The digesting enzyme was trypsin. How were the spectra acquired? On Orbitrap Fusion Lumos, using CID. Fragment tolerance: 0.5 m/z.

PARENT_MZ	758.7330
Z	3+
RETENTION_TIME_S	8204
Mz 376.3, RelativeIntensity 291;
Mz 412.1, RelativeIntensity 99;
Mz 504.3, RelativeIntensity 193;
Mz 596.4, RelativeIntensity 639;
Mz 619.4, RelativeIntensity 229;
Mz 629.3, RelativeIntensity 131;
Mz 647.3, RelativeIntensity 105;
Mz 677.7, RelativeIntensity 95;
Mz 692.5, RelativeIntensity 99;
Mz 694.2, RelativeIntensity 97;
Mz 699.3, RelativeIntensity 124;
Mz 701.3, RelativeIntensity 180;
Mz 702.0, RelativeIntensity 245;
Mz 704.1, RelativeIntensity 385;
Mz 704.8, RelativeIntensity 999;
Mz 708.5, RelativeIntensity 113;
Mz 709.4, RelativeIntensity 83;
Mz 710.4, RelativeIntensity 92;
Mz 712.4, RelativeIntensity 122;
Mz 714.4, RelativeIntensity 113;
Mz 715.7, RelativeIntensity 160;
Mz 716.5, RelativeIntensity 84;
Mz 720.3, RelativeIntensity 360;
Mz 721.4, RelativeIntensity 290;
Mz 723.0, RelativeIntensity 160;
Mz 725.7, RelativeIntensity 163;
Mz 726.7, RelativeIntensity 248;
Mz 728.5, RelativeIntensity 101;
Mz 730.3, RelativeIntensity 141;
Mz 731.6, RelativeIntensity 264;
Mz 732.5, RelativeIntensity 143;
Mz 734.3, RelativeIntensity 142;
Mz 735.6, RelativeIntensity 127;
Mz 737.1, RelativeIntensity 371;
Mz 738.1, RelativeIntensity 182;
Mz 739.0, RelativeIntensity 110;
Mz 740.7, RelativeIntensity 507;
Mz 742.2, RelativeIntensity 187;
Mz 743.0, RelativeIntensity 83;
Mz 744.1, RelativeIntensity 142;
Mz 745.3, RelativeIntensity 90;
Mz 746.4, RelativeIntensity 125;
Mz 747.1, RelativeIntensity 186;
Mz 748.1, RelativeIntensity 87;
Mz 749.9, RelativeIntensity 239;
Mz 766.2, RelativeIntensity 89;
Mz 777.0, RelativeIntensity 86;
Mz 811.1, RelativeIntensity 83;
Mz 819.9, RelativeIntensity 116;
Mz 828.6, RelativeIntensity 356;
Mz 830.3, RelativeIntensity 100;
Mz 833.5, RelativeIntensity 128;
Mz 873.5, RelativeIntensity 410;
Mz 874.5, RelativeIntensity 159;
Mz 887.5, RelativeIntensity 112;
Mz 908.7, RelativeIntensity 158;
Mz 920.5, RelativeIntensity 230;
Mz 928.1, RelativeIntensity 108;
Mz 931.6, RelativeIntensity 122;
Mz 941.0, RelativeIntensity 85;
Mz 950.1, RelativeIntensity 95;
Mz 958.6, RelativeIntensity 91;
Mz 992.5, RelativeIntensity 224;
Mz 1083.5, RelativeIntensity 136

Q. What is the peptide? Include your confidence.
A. [+229.1629]-M[+15.9949]AAQIIGNM[+15.9949]YSLTDQK[+229.1629] (99%)

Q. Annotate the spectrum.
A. 596.4: b9^2, 873.5: b6, 720.3: y4, 828.6: b13^2, 376.3: y1, 920.5: y6, 619.4: y3, 504.3: y2, 701.3: y10^2, 874.5: b6+i, 1083.5: y7, 629.3: b4-H2O, 833.5: y5, 647.3: b4, 677.7: b10^2

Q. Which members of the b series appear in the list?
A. b4, b6, b9, b10 and b13.

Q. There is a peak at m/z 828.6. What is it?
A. The peak at m/z 828.6 is assigned to b13^2, which represents the first 13 residues (MAAQIIGNMYSLT), charge 2+.

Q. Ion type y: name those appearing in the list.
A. y1, y2, y3, y4, y5, y6, y7 and y10.